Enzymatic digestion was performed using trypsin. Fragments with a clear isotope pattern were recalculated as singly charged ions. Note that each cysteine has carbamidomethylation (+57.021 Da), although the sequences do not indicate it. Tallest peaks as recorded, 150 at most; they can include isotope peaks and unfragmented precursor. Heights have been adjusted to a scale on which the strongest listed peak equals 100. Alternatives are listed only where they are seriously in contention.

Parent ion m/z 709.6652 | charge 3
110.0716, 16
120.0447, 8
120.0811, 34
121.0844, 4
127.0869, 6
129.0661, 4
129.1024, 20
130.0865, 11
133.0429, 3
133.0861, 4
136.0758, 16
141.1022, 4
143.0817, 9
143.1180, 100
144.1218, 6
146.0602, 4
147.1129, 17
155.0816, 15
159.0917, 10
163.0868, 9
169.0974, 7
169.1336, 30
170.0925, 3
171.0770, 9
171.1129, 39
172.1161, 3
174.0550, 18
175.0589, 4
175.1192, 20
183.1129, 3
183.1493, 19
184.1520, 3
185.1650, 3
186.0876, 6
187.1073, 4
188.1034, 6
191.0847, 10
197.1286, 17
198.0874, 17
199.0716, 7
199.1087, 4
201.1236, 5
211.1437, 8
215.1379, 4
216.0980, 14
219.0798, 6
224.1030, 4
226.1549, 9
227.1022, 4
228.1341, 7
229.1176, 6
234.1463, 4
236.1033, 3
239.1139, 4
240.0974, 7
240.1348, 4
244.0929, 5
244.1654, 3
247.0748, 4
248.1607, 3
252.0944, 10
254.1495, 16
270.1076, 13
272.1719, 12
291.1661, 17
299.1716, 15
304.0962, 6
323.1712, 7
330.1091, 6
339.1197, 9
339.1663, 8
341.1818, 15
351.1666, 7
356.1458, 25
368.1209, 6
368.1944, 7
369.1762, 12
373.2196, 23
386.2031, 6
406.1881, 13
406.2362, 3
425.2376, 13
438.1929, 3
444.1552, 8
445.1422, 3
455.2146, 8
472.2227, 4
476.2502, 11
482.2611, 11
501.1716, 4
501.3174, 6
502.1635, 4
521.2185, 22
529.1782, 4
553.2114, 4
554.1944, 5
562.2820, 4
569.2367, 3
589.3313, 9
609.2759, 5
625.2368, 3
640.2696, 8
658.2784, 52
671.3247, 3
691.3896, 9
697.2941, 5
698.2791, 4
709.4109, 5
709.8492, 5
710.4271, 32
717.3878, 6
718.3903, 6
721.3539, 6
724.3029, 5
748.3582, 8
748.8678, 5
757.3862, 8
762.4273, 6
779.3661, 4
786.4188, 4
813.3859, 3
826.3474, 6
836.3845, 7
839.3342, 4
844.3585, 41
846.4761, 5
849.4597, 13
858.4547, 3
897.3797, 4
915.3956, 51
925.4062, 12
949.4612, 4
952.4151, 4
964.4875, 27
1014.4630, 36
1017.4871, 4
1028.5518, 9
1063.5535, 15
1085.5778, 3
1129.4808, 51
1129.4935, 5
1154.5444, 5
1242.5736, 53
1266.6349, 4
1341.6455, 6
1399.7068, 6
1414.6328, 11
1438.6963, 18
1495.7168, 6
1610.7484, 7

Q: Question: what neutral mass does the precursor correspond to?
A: Take the m/z, subtract 1.00728, multiply what remains by 3, and you get 2125.974 Da.

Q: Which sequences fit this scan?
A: {"AVQSMDGPVLDVAWHDDGSK": "firm"}

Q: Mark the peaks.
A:
H immonium	110.0716
internal-GP-CO	127.0869
y1-H2O	129.1024
y1-NH3	130.0865
a2	143.1180
a2 M+1	144.1218
y1	147.1129
internal-GP	155.0816
W immonium	159.0917
internal-PV-CO	169.1336
b2	171.1129
b2 M+1	172.1161
internal-QS-CO	188.1034
internal-SM-CO	191.0847
internal-PV	197.1286
internal-QS-H2O	198.0874
internal-LD-CO	201.1236
internal-QS	216.0980
internal-SM	219.0798
internal-VQ	228.1341
internal-LD	229.1176
y2	234.1463
internal-MD	247.0748
internal-GPV	254.1495
internal-DGP	270.1076
y3	291.1661
b3	299.1716
internal-MDG	304.0962
internal-HDD	368.1209
b4-H2O	368.1944
b4-NH3	369.1762
b4	386.2031
internal-PVLD	425.2376
internal-DVAW	472.2227
y5	521.2185
internal-WHDD	554.1944
y6-H2O	640.2696
y6	658.2784
y12++	671.3247
y14++	748.3582
y14++ M+1	748.8678
y7-H2O	826.3474
y7	844.3585
y8-H2O	897.3797
y8	915.3956
y9	1014.4630
y10	1129.4935
y11	1242.5736
y12	1341.6455
y13	1438.6963
y14	1495.7168
y15	1610.7484